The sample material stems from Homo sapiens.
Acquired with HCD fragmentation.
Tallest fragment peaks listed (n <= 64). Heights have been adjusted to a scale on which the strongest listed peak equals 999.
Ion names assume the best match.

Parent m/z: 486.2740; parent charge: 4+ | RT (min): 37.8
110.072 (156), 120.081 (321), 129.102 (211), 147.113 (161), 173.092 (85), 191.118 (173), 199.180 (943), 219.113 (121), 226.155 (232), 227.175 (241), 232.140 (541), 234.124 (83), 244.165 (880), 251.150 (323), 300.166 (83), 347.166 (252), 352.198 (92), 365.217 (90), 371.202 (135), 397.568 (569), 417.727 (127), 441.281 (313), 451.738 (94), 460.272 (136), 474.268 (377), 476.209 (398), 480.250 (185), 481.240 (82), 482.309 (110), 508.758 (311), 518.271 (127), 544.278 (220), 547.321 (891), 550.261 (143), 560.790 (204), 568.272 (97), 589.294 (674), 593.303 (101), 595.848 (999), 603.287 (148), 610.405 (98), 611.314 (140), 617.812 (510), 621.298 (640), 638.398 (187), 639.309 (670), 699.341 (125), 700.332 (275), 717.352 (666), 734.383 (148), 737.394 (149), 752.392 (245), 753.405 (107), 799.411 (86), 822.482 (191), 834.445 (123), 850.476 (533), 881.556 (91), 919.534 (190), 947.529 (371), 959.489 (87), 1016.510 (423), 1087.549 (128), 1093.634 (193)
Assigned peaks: 147.113 [y1 +K], 244.165 [y2 +P], 881.556 [y8], 441.281 [y8^2+], 1093.634 [y10 +PD], 547.321 [y10^2+], 365.217 [y10^3+], 595.848 [y11^2+ +P], 397.568 [y11^3+], 251.150 [b2 +LH], 352.198 [b3 +T], 481.240 [b4 +E], 568.272 [b5 +S], 639.309 [b6 +A], 752.392 [b7 +L], 129.102 [y1-18], 226.155 [y2-18], 550.261 [b5-18], 621.298 [b6-18], 734.383 [b7-18], 611.314 [a6], 110.072 [imm(H)]
First choice: LHTESALPPDGRPTLLPK
Conf.: very high, 99%
PTMs: none | Mass error: -0.8 ppm | Share of listed intensity explained: 41% | Backbone bonds with an ion: 10 of 17 | Protein: Ectonucleotide pyrophosphatase/phosphodiesterase family member 7 (ENPP7, Q6UWV6) | Position in protein: 413-430 | Organism: Homo sapiens | Observed mass: 1941.067 Da